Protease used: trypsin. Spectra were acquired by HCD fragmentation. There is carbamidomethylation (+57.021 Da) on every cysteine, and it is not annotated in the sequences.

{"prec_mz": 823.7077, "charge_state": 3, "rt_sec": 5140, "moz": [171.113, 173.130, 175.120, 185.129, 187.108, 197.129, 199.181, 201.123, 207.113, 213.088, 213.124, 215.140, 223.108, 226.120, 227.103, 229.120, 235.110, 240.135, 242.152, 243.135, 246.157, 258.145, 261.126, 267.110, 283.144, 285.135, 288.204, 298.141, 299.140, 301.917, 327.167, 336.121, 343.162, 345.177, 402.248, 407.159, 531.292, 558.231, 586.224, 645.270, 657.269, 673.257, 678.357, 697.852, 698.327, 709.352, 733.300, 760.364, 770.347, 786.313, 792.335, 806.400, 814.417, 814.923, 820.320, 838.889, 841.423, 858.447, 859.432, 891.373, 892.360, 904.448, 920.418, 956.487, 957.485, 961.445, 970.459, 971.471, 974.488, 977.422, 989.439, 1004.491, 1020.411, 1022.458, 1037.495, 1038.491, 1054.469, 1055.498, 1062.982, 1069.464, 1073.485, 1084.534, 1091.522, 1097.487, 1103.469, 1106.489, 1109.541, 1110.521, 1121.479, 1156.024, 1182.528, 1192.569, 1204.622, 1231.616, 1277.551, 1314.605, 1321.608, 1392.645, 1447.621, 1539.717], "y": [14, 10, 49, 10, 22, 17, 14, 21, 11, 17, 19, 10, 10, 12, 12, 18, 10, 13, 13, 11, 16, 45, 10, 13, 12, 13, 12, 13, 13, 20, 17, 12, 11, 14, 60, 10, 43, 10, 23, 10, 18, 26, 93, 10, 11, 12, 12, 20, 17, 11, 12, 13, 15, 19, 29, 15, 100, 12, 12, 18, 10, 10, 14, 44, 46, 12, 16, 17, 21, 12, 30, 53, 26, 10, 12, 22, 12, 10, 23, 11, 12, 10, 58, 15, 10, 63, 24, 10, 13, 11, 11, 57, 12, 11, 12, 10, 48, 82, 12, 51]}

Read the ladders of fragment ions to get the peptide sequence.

Taking the precursor at m/z 823.7077 with its charge of 3+, we get a neutral mass of 2468.101 Da.

Starting from water plus a proton (19.018), the y series reads from the C-terminus:
y1 175.120: +156.102 = R
y2 288.204: +113.084 = L/I
y 402.248: +114.044 = possibly N, or G + G
y 531.292: +129.044 = E
y 678.357: +147.065 = F
y 841.423: +163.066 = Y
y 1004.491: +163.068 = Y
y 1091.522: +87.031 = S
y 1192.569: +101.047 = T
y 1321.608: +129.039 = E
y 1392.645: +71.037 = A
y 1539.717: +147.072 = F
The gap from the last y ion to the whole peptide (MH+) is 929.39, which corresponds to a stretch that the mass alone does not identify

For the b series, read from the N-terminus and start from a proton (1.007):
b 258.145: +257.138 = a gap (could be E + K, or R + T, in either order)
b 345.177: +87.032 = S
b 1277.551: +932.374 = a stretch that the mass alone does not identify

Given the precursor mass, the b ion at 345.177 and the y ion at 1539.717 break bonds that are 585.22 apart: a stretch that the mass alone does not identify

That gives [257.138 Da]S[585.22 Da]FAETSYYFE[114.044 Da]LR; these steps do not settle the rest. Mass does not tell L from I, so L stands for either.

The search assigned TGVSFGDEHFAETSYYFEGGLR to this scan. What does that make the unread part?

The gap of 257.138 is TGV, calculated 257.138.
The gap of 585.22 is FGDEH, calculated 585.218.
The gap of 114.044 is GG, calculated 114.043.
Calculated mass 2468.092 Da; observed 2468.101 Da.

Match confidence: near certain
Interpreted peaks:
int. GL	171.113
y1	175.120
int. VS	187.108
int. SF-CO	207.113
int. SF	235.110
b3-H2O	240.135
b3	258.145
int. EH	267.110
int. HF	285.135
y2	288.204
b4-H2O	327.167
b4	345.177
y4	402.248
int. SFGD	407.159
y5	531.292
y6	678.357
y14++	838.889
y7	841.423
y17++	989.439
y8	1004.491
y18-NH3++	1054.469
y18++	1062.982
y9	1091.522
y19-H2O++	1097.487
y19++	1106.489
y20++	1156.024
y10	1192.569
b12	1277.551
y11	1321.608
y12	1392.645
b14-H2O	1447.621
y13	1539.717